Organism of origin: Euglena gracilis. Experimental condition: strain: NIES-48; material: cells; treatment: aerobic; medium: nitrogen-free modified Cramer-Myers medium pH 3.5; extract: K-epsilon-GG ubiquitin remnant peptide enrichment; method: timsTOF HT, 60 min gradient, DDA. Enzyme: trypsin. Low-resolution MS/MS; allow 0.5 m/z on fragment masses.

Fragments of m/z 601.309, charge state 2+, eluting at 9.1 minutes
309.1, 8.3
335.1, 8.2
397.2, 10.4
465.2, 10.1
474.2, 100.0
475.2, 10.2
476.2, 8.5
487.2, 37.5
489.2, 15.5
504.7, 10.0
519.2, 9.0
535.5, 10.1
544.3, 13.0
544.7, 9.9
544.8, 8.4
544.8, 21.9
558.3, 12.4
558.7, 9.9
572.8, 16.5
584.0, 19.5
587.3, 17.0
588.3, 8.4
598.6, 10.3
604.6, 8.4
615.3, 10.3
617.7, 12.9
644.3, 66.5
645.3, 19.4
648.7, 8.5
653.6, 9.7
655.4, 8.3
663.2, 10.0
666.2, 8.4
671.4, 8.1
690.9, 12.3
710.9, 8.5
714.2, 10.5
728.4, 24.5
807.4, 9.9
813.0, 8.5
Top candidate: IDSK[+114.0429]GLPSDR 0.99
Elemental formula: C49H84N16O19 | Matched intensity: 54% | Bond coverage: 5 of 9 | Protein: Fructose-bisphosphate aldolase (alp, Q42728) | Observed mass: 1200.603 Da
Ion assignments:
474.2: y4+
587.3: y5+ +L
644.3: y6+ +G
487.2: y8++ +SK[+114.0429]
544.8: y9++ +D
558.3: b4+
615.3: b5+ +G
728.4: b6+ +L
807.4: b7-H2O+
475.2: y4+ iso1
588.3: y5+ iso1
645.3: y6+ iso1